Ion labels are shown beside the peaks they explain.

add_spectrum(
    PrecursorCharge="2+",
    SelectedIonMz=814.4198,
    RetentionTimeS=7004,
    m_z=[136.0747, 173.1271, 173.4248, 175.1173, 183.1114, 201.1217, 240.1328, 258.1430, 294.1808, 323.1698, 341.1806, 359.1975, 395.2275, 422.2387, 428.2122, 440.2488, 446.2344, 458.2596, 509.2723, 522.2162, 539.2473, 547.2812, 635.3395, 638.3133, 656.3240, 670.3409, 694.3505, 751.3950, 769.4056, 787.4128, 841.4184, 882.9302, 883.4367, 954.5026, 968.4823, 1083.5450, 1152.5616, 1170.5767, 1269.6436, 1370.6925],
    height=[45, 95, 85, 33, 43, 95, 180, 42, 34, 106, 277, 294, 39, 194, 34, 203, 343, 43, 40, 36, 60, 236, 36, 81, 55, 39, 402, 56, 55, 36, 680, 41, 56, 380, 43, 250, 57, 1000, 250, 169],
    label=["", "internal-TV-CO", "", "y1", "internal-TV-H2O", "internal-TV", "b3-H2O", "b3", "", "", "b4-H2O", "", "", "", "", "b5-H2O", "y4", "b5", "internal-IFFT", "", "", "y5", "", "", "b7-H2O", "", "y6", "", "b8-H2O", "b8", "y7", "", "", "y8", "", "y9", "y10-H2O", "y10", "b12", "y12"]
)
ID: GTVTVSEIFFTSPSR
Estimated confidence: 99%
Molecular formula: C73H114N18O24
Theoretical neutral mass: 1626.8253 Da
Mass error: -0.2 ppm
Intensity explained: 79%
Bonds covered: 10 of 14
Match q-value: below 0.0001

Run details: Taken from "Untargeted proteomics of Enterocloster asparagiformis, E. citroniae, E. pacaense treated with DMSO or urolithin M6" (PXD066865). Experimental condition: material: cell lysate; treatment: vehicle (DMSO); time: 4 h. Digest: trypsin. Run on Orbitrap Fusion.